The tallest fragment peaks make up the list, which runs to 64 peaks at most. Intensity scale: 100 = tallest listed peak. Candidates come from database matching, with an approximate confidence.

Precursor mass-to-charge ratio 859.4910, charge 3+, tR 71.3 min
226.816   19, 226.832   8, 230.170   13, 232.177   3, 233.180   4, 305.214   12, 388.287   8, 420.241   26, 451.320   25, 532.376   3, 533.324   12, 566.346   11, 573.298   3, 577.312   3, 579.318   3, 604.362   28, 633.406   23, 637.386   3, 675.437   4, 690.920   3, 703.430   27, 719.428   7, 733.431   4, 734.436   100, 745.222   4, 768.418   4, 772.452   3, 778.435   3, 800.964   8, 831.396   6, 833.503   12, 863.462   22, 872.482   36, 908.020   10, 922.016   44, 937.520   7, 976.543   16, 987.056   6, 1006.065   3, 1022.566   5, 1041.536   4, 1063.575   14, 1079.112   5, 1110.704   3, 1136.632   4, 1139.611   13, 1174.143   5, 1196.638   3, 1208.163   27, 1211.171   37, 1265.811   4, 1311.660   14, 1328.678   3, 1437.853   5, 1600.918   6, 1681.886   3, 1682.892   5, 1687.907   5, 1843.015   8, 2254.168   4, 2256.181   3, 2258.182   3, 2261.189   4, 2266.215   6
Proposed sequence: [+304.2071]-DLAVC[+57.0215]IYGDK[+304.2071]VPADK[+304.2071]
Confidence: firm
Elemental formula: C97[13C]21H193N21[15N]6O33S; Monoisotopic mass: 2575.4501 Da; Error: +0.4 ppm; Cleavages seen: 14 of 14; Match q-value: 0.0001; From protein: Isocitrate dehydrogenase [NADP] (icdA, Q6MH39); Location: 374-388; Organism: Bdellovibrio bacteriovorus
Fragment annotation: 305.214: tag ion, 420.241: b1, 451.320: y1, 532.376: int. K[+304.2071]V, 533.324: b2, 566.346: y2, 604.362: b3, 633.406: y6++, 637.386: y3, 675.437: a4, 690.920: y7++, 703.430: b4, 719.428: y8++, 734.436: y4, 768.418: int. YGDK[+304.2071], 800.964: y9++, 833.503: y5, 863.462: b5, 872.482: b10++, 922.016: b11++, 937.520: y11++, 976.543: b6, 987.056: y12++, 1006.065: b13++, 1022.566: y13++, 1063.575: b14++, 1079.112: y14++, 1139.611: b7, 1196.638: b8, 1265.811: y6, 1311.660: b9, 1437.853: y8, 1600.918: y9, 1843.015: b11

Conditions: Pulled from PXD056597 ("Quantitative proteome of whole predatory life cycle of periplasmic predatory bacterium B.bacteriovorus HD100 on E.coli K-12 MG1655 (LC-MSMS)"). The sample under study is from Bdellovibrio bacteriovorus HD100. Conditions of this sample: strain: HD100 and K-12 MG1655; material: cell pellet; genotype: wild type; medium: Ca/HEPES buffer. The enzyme used for digestion was trypsin. The spectra were recorded on Orbitrap Fusion Lumos.